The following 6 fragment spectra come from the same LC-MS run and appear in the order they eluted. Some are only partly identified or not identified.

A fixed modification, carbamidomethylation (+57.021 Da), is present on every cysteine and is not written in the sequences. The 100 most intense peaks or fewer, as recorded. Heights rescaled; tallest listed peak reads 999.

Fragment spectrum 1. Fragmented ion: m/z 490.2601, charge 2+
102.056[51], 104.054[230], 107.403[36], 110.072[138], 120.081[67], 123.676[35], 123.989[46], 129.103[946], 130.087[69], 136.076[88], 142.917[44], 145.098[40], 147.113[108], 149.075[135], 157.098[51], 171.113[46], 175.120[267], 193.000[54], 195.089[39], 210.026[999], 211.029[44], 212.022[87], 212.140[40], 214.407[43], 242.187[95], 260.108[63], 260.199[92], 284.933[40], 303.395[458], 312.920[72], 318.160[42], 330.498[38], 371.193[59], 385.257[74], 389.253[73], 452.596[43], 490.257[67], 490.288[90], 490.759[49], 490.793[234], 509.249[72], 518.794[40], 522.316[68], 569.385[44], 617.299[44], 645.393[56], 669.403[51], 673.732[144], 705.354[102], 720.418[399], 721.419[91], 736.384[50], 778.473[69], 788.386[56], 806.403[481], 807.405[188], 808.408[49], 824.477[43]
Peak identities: no assignments
Candidate sequences: none found

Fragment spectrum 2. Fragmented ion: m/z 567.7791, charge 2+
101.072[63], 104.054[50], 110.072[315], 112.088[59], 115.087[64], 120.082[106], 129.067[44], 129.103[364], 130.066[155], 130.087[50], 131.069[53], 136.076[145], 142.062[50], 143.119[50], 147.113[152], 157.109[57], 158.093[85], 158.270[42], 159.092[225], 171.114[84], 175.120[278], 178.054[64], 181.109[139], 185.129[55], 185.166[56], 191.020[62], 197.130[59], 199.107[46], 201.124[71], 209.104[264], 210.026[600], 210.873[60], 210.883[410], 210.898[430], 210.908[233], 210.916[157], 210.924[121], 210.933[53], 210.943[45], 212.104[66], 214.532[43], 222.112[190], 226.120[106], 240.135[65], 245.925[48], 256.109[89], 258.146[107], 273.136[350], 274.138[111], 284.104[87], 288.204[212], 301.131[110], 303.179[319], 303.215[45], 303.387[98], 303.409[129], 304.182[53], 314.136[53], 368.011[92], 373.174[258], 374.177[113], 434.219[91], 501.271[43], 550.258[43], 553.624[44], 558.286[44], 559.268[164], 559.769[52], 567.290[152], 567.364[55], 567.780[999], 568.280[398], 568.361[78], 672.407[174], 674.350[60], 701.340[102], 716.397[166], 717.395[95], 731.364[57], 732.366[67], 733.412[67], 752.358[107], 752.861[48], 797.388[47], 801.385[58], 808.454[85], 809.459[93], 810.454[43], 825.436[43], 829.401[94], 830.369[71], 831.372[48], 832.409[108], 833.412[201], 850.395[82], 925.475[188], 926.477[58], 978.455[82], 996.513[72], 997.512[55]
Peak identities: Imm-Q = 101.07, Imm-M = 104.05, Imm-R-NH3 = 112.09, y1-H2O = 157.11, y1-NH3 = 158.09, Imm-W = 159.09, y1 = 175.12, y3 = 434.22, prec-NH3 2+ = 559.27, prec-NH3 2+ M+1 = 559.77, prec 2+ = 567.78, prec 2+ M+1 = 568.28, b5 = 701.34, b6 = 829.40, y6 = 850.40, y7 = 978.46
Candidate sequences: {"RQTWEQMR": "more likely than not, 80%", "other": "less likely, 20%"}

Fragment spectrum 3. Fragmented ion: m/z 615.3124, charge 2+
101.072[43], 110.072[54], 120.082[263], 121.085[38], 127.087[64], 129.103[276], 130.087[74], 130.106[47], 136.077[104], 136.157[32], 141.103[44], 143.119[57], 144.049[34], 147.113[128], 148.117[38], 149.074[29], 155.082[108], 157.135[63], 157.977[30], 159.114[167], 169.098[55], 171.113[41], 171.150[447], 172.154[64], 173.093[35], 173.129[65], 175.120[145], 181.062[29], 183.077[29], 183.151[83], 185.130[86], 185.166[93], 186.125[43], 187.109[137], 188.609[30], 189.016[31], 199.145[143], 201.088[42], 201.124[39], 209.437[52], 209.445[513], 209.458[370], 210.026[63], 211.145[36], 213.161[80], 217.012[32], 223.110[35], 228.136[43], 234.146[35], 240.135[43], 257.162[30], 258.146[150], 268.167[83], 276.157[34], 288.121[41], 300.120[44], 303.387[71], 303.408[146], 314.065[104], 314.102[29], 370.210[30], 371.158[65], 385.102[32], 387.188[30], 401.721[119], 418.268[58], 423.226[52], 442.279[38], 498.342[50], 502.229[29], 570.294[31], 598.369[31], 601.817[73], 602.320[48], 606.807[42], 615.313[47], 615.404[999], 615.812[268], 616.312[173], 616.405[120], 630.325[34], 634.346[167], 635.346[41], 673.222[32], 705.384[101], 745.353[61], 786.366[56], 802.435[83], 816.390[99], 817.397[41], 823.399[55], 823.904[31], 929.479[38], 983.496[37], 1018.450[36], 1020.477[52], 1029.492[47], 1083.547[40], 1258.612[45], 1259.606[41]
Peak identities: no assignments
Candidate sequences: no peptide assigned

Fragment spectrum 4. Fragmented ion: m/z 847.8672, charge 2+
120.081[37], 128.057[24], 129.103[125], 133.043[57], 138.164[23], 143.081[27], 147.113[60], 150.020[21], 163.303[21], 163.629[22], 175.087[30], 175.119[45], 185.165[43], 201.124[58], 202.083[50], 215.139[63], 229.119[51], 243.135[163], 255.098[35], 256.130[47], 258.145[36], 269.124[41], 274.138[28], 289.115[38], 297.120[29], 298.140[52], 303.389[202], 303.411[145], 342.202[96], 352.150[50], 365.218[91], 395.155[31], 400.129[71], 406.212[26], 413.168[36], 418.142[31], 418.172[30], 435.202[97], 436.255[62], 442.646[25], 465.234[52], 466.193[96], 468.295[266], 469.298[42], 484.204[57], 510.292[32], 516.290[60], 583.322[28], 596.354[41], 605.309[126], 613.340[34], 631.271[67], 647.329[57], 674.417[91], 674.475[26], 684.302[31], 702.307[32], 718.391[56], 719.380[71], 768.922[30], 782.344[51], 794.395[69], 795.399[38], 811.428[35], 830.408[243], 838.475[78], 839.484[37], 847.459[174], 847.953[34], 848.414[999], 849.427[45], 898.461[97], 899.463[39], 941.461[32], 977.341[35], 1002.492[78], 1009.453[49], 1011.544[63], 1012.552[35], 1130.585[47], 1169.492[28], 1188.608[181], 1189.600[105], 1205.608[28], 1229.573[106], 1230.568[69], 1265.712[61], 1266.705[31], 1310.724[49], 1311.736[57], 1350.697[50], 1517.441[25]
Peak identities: no assignments
Candidate sequences: unknown

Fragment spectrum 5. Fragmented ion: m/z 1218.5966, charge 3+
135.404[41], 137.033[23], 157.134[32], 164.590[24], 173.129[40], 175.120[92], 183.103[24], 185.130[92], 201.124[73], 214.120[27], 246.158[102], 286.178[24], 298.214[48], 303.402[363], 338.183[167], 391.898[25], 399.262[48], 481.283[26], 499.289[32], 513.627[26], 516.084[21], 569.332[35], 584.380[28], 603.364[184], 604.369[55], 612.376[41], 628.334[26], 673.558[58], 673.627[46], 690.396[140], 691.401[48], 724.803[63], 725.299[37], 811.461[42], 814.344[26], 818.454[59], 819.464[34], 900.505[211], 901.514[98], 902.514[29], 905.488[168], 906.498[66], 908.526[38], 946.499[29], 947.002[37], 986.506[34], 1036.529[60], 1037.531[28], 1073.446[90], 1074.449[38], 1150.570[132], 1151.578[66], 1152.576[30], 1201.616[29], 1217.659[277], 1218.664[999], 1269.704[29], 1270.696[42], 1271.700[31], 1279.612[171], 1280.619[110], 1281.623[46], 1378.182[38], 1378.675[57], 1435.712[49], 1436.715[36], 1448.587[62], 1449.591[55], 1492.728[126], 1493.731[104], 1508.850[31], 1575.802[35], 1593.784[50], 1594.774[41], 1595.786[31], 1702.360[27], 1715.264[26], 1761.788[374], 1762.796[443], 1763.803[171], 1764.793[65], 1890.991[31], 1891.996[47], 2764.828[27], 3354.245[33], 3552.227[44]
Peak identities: no assignments
Candidate sequences: no peptide assigned

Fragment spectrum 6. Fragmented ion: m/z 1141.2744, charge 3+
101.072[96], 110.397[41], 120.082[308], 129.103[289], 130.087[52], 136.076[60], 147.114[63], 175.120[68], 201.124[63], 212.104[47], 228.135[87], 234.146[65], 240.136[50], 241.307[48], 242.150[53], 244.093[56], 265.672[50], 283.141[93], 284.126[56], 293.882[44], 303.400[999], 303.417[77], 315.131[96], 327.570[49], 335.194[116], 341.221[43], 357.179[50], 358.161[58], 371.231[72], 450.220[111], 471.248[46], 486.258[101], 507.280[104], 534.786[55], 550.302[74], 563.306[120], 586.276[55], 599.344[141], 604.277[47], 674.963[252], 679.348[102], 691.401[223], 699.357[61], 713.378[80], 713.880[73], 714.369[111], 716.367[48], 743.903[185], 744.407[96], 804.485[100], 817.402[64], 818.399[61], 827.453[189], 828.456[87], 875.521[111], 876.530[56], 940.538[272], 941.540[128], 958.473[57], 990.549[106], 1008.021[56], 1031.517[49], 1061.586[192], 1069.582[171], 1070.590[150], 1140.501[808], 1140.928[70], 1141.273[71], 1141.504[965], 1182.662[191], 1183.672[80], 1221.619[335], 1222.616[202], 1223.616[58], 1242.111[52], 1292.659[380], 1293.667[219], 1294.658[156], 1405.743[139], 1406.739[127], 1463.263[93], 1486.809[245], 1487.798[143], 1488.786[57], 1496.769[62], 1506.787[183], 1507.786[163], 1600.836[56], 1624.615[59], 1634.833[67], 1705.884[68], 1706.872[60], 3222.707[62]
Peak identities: no assignments
Candidate sequences: none found

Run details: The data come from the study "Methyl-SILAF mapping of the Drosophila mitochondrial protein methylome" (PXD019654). The sample under study is from Drosophila melanogaster. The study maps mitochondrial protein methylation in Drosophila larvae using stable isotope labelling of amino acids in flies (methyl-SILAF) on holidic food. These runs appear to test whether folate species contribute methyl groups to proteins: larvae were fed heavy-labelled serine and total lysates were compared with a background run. Proteins were digested with trypsin. Fragmentation: HCD.